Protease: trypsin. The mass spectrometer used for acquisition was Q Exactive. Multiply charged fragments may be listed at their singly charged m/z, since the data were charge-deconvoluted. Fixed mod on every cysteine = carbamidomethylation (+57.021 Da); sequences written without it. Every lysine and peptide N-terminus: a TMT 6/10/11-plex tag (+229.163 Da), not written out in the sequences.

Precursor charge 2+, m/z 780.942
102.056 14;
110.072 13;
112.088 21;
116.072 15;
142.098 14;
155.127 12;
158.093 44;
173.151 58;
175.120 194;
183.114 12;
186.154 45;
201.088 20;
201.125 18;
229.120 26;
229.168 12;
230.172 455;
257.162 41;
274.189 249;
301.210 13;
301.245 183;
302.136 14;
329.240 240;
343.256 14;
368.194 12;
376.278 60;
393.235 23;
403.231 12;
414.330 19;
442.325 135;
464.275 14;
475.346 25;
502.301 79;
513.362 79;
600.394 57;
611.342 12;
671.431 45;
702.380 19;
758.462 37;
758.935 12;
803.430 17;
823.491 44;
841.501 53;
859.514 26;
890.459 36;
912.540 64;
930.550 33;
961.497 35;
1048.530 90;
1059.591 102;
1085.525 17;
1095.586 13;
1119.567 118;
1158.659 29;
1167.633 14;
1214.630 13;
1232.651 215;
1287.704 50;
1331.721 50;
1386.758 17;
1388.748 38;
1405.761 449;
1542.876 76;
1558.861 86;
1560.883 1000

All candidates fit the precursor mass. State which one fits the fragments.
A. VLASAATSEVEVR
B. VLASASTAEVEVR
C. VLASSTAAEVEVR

The answer is B. b and y ions matched: 19 for A, 22 for B and 19 for C.

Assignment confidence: very high
Peak annotations: y1 at 175.120, y2 at 274.189, y3 at 403.231, y4 at 502.301, y6 at 702.380, y7 at 803.430, y8 at 890.459, y9 at 961.497, y10 at 1048.530, y11 at 1119.567, y12 at 1232.651, b1 at 329.240, b2 at 442.325, b3 at 513.362, b4 at 600.394, b5 at 671.431, b6 at 758.462, b7 at 859.514, b8 at 930.550, b9 at 1059.591, b10 at 1158.659, b11 at 1287.704, y1-NH3 at 158.093, y2-NH3 at 257.162, b7-H2O at 841.501, b8-H2O at 912.540, a1 at 301.245, a2 at 414.330, precursor at 1560.883, internal-AE at 201.088, internal-EV-CO at 201.125, internal-EV at 229.120, internal-TAE at 302.136, immonium E at 102.056, immonium R-NH3 at 112.088, intact tag at 230.172